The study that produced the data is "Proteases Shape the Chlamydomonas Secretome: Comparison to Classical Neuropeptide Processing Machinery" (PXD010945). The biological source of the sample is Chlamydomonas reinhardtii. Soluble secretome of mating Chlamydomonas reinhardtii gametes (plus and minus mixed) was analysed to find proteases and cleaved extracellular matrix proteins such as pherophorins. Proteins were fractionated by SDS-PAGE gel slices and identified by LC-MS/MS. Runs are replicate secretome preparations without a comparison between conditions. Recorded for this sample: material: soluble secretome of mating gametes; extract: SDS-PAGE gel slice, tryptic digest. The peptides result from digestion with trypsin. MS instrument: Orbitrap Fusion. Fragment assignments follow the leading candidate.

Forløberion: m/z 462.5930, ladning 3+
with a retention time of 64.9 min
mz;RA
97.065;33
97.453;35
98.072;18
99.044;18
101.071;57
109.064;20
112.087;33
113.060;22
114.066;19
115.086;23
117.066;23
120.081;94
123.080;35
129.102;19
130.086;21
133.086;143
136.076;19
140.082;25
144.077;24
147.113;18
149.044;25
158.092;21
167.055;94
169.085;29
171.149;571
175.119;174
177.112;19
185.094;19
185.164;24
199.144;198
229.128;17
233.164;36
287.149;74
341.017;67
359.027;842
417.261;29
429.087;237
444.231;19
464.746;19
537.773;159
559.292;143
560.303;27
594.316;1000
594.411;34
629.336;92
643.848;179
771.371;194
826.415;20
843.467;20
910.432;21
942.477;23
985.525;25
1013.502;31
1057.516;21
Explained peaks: {"101.07": "imm. Q", "112.09": "imm. R-NH3", "120.08": "imm. F", "158.09": "y1-NH3", "171.15": "a2", "175.12": "y1", "199.14": "b2", "229.13": "y2-NH3", "417.26": "internal LFR", "537.77": "y9++", "559.29": "y5", "594.32": "y10++", "643.85": "y11++", "771.37": "y7", "1057.52": "y9-NH3"}
Proposed peptide: VVLFRPDQNAAR
Estimated probability: 0.99
Modified residues: none
Elemental formula: C61H100N20O17
Calculated monoisotopic mass: 1384.7575 Da
Mass error: -0.3 ppm
Intensity explained: 56%
Protein: Branched-chain-amino-acid aminotransferase (CHLRE_05g245900v5, A0A2K3DS60)
Neutral mass: 1384.757 Da